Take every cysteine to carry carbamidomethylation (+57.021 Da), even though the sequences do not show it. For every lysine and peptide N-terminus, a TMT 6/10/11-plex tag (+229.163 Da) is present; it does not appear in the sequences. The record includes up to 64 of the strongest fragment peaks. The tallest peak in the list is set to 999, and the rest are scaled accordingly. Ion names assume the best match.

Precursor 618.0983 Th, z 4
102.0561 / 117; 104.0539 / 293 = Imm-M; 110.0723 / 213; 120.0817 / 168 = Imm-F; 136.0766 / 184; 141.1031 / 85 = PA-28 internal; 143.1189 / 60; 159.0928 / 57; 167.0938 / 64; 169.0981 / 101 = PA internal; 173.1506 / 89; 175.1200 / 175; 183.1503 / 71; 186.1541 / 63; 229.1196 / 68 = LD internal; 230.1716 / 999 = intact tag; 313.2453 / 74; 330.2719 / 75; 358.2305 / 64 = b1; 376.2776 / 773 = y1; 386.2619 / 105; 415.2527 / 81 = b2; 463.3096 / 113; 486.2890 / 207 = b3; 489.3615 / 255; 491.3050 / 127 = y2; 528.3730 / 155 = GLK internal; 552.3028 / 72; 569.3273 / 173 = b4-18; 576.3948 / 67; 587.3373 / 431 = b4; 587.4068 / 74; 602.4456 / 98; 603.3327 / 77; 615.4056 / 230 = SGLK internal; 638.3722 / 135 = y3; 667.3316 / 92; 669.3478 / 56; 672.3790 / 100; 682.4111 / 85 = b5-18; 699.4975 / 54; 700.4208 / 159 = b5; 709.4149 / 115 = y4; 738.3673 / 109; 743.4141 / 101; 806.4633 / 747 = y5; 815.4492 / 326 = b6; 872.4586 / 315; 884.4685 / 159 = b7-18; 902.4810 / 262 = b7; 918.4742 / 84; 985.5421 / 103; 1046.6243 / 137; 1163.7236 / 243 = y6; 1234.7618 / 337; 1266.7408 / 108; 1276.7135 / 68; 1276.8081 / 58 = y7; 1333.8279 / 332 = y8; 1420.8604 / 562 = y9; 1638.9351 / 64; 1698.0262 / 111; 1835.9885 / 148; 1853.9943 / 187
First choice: QGATLDSM(ox)SGLKPAFDK
Confidence: 99%
Also possible: none
Mods: oxidation on M8; Chemical formula: C100[13C]12H184N23[15N]3O33S; Explained intensity: 63%; Cleavages seen: 16 of 16; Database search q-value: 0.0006; From protein: Acetyl-CoA acetyltransferase (phaA, P14611); Residues: 222-238; Organism: Cupriavidus necator

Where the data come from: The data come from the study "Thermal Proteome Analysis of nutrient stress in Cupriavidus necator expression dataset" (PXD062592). Sampled organism(s): Cupriavidus necator H16. The proteins underwent trypsin digestion. The instrument was Q Exactive. Fragment m/z values are singly charged equivalents where a charge could be assigned, and as recorded otherwise.